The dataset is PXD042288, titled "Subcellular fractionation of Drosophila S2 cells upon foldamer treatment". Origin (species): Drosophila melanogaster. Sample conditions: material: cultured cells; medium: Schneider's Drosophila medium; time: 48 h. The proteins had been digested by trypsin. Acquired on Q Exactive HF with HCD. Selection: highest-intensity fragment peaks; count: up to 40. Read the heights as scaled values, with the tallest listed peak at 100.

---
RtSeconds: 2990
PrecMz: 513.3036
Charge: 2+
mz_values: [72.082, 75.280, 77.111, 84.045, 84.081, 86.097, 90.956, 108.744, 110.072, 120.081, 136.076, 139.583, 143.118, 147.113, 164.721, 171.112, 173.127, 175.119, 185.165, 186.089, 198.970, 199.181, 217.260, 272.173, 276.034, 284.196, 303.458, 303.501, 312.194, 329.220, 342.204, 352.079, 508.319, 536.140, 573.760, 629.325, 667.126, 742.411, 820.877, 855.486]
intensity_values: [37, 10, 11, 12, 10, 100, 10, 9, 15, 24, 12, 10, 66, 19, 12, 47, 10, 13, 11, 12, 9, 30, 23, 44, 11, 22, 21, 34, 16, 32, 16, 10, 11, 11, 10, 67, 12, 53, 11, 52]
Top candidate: AVLIDLEPR - weak, 50%; alternatively AVLLDLEPR - weak, 50%
Matched peaks, assuming the first: 72.08 is immonium V | 84.05 is immonium E-H2O | 86.10 is immonium L/I | 143.12 is a2 | 171.11 is b2 | 175.12 is y1 | 272.17 is y2 | 284.20 is b3 | 342.20 is LID internal | 629.33 is y5 | 742.41 is y6 | 855.49 is y7